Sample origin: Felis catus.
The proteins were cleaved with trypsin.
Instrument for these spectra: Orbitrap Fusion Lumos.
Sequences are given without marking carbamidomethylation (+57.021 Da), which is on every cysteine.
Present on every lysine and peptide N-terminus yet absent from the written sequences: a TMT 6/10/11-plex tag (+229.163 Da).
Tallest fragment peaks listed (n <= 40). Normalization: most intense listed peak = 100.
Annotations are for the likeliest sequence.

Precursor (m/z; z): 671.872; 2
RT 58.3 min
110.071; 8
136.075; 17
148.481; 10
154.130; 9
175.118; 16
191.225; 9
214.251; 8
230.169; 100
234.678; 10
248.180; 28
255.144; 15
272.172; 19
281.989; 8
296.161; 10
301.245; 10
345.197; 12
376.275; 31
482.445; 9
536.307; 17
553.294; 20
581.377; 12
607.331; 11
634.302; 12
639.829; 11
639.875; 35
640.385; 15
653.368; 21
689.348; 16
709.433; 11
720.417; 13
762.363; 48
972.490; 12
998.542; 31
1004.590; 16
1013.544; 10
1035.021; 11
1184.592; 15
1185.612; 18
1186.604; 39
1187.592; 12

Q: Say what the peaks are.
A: 175.118 is y(1), 272.172 is y(2), 581.377 is y(5), 709.433 is y(6), 998.542 is y(9), 345.197 is b(1), 634.302 is b(4), 762.363 is b(5), 972.490 is b(7), 255.144 is y(2)-NH3, 230.169 is whole tag

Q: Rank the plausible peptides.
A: DASMQPLVPR
Assignment confidence: secure

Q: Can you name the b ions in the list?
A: b1, b4, b5 and b7.